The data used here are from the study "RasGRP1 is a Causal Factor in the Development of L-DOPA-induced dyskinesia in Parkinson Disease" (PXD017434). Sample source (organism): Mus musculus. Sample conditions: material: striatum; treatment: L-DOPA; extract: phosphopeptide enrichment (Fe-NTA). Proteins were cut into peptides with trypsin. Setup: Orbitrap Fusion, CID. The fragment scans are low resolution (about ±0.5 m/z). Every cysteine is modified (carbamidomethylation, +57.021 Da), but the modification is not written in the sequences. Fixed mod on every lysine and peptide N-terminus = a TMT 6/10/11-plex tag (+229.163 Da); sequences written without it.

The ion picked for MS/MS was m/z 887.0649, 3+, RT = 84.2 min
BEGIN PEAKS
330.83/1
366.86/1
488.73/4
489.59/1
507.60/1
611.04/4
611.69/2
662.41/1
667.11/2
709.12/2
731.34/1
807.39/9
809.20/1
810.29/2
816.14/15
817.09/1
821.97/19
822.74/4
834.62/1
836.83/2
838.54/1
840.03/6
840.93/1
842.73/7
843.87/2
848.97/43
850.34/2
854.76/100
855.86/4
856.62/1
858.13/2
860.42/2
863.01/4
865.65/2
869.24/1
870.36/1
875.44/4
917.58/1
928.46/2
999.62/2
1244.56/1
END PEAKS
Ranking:
1) ESSESTNT(ph)T(ph)IEDEDTKVR: unlikely
2) ESSES(ph)TNTT(ph)IEDEDTKVR: unlikely
3) ESSES(ph)TNT(ph)TIEDEDTKVR: unlikely
4) ESSEST(ph)NTT(ph)IEDEDTKVR: unlikely
Same sequence; the site is what is uncertain.
Neutral mass: 2658.173 Da
Fragment matches, taking the likeliest candidate:
488.73 y6++
611.04 y8++
842.73 b12++
854.76 p-H3PO4+++